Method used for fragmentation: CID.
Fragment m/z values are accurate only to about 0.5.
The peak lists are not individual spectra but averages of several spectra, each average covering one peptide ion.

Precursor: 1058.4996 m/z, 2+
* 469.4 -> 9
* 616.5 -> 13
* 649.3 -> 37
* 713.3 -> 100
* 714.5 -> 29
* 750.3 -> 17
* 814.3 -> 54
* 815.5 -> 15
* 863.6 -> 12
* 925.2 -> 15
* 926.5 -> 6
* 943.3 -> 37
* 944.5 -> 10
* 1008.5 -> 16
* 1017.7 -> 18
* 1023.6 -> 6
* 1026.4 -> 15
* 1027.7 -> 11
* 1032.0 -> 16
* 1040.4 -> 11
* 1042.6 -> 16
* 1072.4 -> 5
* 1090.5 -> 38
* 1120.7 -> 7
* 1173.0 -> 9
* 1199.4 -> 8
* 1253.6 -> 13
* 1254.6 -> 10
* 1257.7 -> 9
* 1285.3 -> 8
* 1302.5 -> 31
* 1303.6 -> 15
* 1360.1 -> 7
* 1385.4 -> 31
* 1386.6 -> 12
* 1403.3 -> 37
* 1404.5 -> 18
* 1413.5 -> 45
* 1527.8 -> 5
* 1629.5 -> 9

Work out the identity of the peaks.
469.4: y3
616.5: y4
713.3: y5
814.3: y6
863.6: b7
925.2: y7-H2O
926.5: y7-NH3
943.3: y7
1008.5: b8-H2O
1026.4: b8
1072.4: y8-H2O
1090.5: y8
1253.6: y9
1254.6: y9 iso1
1302.5: b10
1303.6: b10 iso1
1403.3: b11
1404.5: b11 iso1
1413.5: y10
1629.5: b13-H2O

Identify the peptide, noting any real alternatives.
FLTDLLC(cam)YFETPFFM(ox)R
Reliability: 99%

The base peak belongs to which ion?
mz=713.3; ion=y5; description=the last 5 residues (PFFMR), charge 1+

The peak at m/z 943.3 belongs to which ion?
Ion y7 is the peak at m/z 943.3: the last 7 residues (ETPFFMR), charge 1+.

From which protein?
Putative methyltransferase SPBC8D2.16c (pi049, O13641), residues 84 to 99.